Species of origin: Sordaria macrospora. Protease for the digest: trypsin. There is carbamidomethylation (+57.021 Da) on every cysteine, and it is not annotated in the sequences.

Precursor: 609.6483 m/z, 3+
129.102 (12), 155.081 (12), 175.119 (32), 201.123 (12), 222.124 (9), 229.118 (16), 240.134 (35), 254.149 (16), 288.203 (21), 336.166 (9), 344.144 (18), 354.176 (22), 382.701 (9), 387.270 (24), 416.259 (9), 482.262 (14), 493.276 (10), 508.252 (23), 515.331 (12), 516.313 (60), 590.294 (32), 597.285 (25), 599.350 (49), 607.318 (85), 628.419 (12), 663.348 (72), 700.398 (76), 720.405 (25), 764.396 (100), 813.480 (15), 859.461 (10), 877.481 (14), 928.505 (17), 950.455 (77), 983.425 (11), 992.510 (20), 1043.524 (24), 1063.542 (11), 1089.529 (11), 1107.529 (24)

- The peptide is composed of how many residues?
  Residues: 16.

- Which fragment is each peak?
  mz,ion
175.119,y1
288.203,y2
387.270,y3
516.313,y4
663.348,y5
764.396,y6
382.701,y6^2
877.481,y7
992.510,y8
1107.529,y9
240.134,b2
354.176,b3
508.252,b5
607.318,b6
720.405,b7
950.455,b9
1063.542,b10
599.350,y5-CH4SO
700.398,y6-CH4SO
813.480,y7-CH4SO
859.461,y7-H2O
928.505,y8-CH4SO
1089.529,y9-H2O
222.124,b2-H2O
336.166,b3-H2O
590.294,b6-NH3
155.081,PG internal
201.123,LD-CO internal
229.118,LD internal
254.149,PGV internal
344.144,LDD internal
482.262,PGVLD internal
597.285,PGVLDD internal

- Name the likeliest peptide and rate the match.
  [Gln->pyro-Glu]-QKNPGVLDDLTM[Oxidation]EVLR - almost certain

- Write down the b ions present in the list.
  b2, b3, b5, b6, b7, b9 and b10.

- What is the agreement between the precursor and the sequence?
  The error is -0.7 ppm relative to the theoretical m/z of 609.6487.

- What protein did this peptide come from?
  Coatomer subunit beta (SMACR_07343, A0A8S8ZH61), residues 309 to 324.

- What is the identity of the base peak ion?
  The peak at m/z 764.396 belongs to y6, i.e. the last 6 residues (TMEVLR), charge 1+.